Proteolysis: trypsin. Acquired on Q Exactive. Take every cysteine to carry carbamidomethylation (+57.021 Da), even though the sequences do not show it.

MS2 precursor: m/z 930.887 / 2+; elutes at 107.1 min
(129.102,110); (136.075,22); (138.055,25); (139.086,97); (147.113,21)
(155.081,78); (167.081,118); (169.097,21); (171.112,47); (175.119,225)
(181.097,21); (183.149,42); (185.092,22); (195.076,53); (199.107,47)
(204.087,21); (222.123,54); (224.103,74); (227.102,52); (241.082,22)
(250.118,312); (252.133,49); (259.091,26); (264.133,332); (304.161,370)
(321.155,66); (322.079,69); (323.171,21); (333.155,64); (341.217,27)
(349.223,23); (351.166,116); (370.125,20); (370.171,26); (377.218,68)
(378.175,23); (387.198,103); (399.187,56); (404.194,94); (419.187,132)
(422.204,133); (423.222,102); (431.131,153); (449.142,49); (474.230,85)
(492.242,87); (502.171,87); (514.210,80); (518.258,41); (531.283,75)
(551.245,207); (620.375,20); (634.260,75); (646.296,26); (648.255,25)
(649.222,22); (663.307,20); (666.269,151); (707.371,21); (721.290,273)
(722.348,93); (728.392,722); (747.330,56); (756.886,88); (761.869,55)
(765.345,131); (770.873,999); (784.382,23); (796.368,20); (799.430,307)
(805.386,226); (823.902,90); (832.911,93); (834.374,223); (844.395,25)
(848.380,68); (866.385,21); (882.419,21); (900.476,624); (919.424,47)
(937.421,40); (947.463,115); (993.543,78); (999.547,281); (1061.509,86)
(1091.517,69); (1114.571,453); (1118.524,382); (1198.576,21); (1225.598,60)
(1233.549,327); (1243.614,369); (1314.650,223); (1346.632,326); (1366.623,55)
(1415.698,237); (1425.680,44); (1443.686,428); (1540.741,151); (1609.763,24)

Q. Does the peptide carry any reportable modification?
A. Reportable modification: yes; phosphorylation on S1 and phosphorylation on T2.

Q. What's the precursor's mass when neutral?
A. Subtract 1.00728 from the m/z and multiply the result by 2: 1859.759 Da.

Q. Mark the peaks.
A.
175.119 y_1
304.161 y_2
419.187 y_3
518.258 y_4
728.392 y_6
799.430 y_7
900.476 y_8
999.547 y_9
1114.571 y_10
1243.614 y_11
1314.650 y_12
1415.698 y_13
756.886 y_14++
1225.598 y_11-H2O
449.142 b_4-H3PO4
649.222 b_6-H3PO4
399.187 PTAE internal
514.210 PTAED internal

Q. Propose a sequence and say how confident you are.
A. S(ph)T(ph)PTAEDVTAPLVDER
Confidence: 99%

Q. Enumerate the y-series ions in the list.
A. y1, y2, y3, y4, y6, y7, y8, y9, y10, y11, y12, y13 and y14.

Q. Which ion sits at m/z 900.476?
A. You are looking at y_8 at m/z 900.476, which corresponds to the last 8 residues (TAPLVDER), charge 1+.

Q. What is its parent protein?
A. Microtubule-associated protein tau (MAPT, P57786, Macaca mulatta), residues 68 to 83 (shared; other genes: 1).